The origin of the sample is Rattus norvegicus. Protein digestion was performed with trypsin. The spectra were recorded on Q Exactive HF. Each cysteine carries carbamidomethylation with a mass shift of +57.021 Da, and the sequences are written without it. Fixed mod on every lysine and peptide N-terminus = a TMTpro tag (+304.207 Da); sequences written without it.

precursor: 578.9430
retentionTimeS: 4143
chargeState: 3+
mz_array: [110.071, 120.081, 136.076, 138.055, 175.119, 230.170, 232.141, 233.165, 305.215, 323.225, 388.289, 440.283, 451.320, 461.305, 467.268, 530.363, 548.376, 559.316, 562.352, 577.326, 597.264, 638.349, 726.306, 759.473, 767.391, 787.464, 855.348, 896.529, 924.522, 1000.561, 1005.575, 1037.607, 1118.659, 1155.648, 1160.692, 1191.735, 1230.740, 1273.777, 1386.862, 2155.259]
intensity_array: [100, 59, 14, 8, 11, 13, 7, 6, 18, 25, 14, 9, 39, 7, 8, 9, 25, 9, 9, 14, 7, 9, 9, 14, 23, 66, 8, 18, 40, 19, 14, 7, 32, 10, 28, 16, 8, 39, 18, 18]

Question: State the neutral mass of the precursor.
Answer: Taking the proton mass 1.00728 off the m/z and then multiplying by 3 gives 1733.807 Da.

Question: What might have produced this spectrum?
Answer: GEFELEESYDGR
Chance of being right: 99%

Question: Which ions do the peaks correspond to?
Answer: 120.081 Imm-F; 136.076 Imm-Y; 175.119 y1; 232.141 y2; 305.215 intact tag; 597.264 y5; 638.349 b3; 726.306 y6; 767.391 b4; 855.348 y7

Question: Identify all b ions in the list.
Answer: b3 and b4.

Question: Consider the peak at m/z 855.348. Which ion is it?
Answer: The peak at m/z 855.348 comes from y7, that is, the last 7 residues (EESYDGR), charge 1+.